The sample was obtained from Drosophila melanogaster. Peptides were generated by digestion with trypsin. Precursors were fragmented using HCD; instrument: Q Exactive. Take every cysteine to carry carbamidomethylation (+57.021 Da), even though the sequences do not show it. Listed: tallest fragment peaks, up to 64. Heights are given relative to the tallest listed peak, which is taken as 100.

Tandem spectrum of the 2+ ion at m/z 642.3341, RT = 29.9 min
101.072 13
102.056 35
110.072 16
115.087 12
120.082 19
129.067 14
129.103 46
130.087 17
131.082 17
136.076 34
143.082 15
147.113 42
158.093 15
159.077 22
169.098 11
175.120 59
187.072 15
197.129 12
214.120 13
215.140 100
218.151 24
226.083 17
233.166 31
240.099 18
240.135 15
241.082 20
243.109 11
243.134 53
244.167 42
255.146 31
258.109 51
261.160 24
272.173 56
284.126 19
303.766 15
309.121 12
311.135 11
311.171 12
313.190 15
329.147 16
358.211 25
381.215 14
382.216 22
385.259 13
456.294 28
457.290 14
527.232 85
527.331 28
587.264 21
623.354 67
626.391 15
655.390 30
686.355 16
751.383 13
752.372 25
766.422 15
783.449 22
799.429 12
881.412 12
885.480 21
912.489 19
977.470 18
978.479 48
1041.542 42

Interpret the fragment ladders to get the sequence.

The precursor appears at m/z 642.3341 with charge 2+; its neutral mass is 1282.654 Da.

y series, C-terminal end first, starting from the mass of water plus a proton (19.018):
y1 175.120: +156.102 = R
y2 272.173: +97.053 = P
y3 385.259: +113.086 = L/I
y4 456.294: +71.035 = A
y5 527.331: +71.037 = A
y6 655.390: +128.059 = Q
y7 783.449: +128.059 = Q
y8 912.489: +129.040 = E
y9 1041.542: +129.053 = E
The whole peptide (MH+) lies 242.12 above the last y ion, matching a gap, perhaps E + L/I, or K + N, or N + Q

Sequence with mass gaps: {242.12}EEQQAALPR. Any L could be I.

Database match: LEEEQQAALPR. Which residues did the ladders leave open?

242.12 = LE (calculated 242.127)
Total: 1282.652 Da calculated, 1282.654 Da from the precursor.

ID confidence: almost certain
Peak annotations:
101.072	immonium Q
102.056	immonium E
158.093	y1-NH3
175.120	y1
215.140	a2
243.134	b2
255.146	y2-NH3
272.173	y2
385.259	y3
456.294	y4
527.331	y5
655.390	y6
766.422	y7-NH3
783.449	y7
912.489	y8
1041.542	y9